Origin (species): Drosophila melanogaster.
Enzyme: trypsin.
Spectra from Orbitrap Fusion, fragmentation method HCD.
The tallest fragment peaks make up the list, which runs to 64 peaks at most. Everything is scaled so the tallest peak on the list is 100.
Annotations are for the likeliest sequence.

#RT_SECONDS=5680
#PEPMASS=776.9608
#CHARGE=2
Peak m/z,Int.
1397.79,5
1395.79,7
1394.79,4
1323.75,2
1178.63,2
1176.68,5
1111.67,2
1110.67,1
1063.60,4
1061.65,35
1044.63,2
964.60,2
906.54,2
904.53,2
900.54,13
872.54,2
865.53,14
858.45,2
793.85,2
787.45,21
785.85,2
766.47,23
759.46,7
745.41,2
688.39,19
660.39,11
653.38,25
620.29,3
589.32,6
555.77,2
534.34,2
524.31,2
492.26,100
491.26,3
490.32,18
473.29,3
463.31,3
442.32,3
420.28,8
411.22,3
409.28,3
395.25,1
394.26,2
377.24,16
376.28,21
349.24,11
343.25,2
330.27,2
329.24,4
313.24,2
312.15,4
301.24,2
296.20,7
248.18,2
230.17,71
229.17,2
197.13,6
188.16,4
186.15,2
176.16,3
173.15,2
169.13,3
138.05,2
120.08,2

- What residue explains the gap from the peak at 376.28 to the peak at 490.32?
  The distance between the peaks is 114.04, which fits the residue mass of asparagine (N), 114.04.

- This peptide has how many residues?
  9 residues in total.

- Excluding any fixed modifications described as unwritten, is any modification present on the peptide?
  Yes. Modification(s): a TMT 6/10/11-plex tag on the N-terminus and a TMT 6/10/11-plex tag on K9.

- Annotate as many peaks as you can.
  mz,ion
376.28,y1 +K[+229.1629]
490.32,y2 +N
653.38,y3 +Y
766.47,y4 +L
865.53,y5 +V
964.60,y6 +V
1061.65,y7 +P
1176.68,y8 +D
377.24,b1 +[+229.1629]-F
492.26,b2 +D
589.32,b3 +P
688.39,b4 +V
787.45,b5 +V
900.54,b6 +L
1063.60,b7 +Y
473.29,y2-NH3
1044.63,y7-NH3
349.24,a1
660.39,a4
759.46,a5
872.54,a6
169.13,PV-CO internal
197.13,PV internal
296.20,PVV internal
312.15,DPV internal
409.28,PVVL internal
411.22,DPVV internal
120.08,immonium F
230.17,whole tag

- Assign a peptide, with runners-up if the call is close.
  {"[+229.1629]-FDPVVLYNK[+229.1629]": 0.99}

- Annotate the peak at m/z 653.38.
  You are looking at y3 at m/z 653.38, which corresponds to the last 3 residues (YNK), charge 1+.

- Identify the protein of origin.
  Inwardly rectifying potassium channel 2, isoform D (Irk2, A0A0B4LHI9), residues 386 to 394; the same sequence is also encoded elsewhere (other genes: 1).

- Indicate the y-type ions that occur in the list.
  y1, y2, y3, y4, y5, y6, y7 and y8.